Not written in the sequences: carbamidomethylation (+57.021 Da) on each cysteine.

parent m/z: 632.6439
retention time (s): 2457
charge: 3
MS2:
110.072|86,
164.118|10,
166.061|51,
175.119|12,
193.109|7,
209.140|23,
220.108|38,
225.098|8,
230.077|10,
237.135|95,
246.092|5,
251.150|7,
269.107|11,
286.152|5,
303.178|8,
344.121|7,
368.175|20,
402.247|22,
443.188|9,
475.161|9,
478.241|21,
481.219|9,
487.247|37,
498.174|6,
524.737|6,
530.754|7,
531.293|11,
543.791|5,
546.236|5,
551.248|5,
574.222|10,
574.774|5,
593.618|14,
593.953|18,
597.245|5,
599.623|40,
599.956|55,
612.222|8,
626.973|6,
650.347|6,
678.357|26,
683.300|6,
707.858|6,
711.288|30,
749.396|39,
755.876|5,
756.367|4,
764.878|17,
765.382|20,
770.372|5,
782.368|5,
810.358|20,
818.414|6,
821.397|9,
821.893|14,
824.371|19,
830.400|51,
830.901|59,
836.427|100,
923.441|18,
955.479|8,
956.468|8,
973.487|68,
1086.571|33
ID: VHMNDNVLHSAFEVGAR
Estimated probability: 99%
Measured neutral mass: 1894.910 Da
Matched peaks: [(110.072, "imm H"), (175.119, "y1"), (209.140, "a2"), (225.098, "int(HS)"), (230.077, "int(ND)"), (237.135, "b2"), (246.092, "int(MN)"), (251.150, "int(LH)"), (269.107, "int(HM)"), (286.152, "y3-NH3"), (303.178, "y3"), (344.121, "int(NDN)"), (368.175, "b3"), (402.247, "y4"), (443.188, "int(NDNV)"), (475.161, "int(MNDN)"), (478.241, "y9-H2O^2"), (487.247, "y9^2"), (498.174, "int(HMND)"), (530.754, "b9^2"), (531.293, "y5"), (543.791, "y10^2"), (597.245, "b5"), (599.623, "y16^3"), (599.956, "y16^3 iso1"), (626.973, "parent-NH3^3"), (650.347, "y12^2"), (678.357, "y6"), (707.858, "y13^2"), (711.288, "b6"), (749.396, "y7"), (755.876, "y14-H2O^2"), (756.367, "y14-NH3^2"), (764.878, "y14^2"), (765.382, "y14^2 iso1"), (782.368, "a7"), (810.358, "b7"), (818.414, "y8-H2O"), (821.397, "y15-H2O^2"), (821.893, "y15-NH3^2"), (830.400, "y15^2"), (830.901, "y15^2 iso1"), (836.427, "y8"), (923.441, "b8"), (955.479, "y9-H2O"), (956.468, "y9-NH3"), (973.487, "y9"), (1086.571, "y10")]

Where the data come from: Sample: Homo sapiens. Fragmentation used: HCD.